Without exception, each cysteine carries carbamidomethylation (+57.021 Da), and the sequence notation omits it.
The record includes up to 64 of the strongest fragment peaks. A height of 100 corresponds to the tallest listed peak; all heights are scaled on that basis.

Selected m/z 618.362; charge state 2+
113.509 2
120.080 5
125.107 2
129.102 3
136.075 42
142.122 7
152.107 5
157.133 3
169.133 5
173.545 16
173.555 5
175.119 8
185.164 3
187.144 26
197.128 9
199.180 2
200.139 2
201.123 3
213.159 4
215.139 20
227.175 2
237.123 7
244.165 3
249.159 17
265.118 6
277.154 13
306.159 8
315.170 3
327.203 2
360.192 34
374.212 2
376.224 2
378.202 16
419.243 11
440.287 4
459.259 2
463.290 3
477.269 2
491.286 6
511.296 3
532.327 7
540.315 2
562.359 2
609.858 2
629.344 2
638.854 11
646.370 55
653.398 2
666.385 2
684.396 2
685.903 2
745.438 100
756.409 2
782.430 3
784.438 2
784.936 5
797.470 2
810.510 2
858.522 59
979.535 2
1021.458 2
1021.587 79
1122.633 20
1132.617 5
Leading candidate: LTYLVNLLMR
Reliability: 0.99
Also possible: -
Molecular formula: C57H98N14O14S; Monoisotopic mass: 1234.7108 Da; Share of listed intensity explained: 83%; Cleavages seen: 9 of 9; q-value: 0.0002; Protein: NFX1-type zinc finger-containing protein 1 (Znfx1, Q8R151); Position in protein: 1755-1764; Species: Mus musculus; Measured neutral mass: 1234.709 Da; Order not fixed by the main ion series: none
Ions assigned: 136.08 is Y immonium | 175.12 is y1 | 185.16 is LV-28 internal | 187.14 is a2 | 197.13 is b2-18 | 199.18 is LL-28 internal | 213.16 is LV internal | 215.14 is b2 | 227.18 is LL internal | 237.12 is TY-28 internal | 249.16 is YL-28 internal | 265.12 is TY internal | 277.15 is YL internal | 306.16 is y2 | 327.20 is LVN internal | 360.19 is b3-18 | 376.22 is YLV internal | 378.20 is b3 | 419.24 is y3 | 440.29 is LVNL internal | 463.29 is a4 | 477.27 is TYLV internal | 491.29 is b4 | 511.30 is y8(2+) | 532.33 is y4 | 629.34 is y5-17 | 646.37 is y5 | 745.44 is y6 | 858.52 is y7 | 1021.59 is y8 | 1122.63 is y9

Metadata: Organism of origin: Mus musculus. Sample details: material: macrophage protein extract; treatment: LPS stimulation overnight; dose: 500 ng/ml LPS; extract: immunoprecipitation with biotinylated monoclonal antibody. enzyme=trypsin. Instrument: Orbitrap Fusion Lumos (fragmentation by HCD).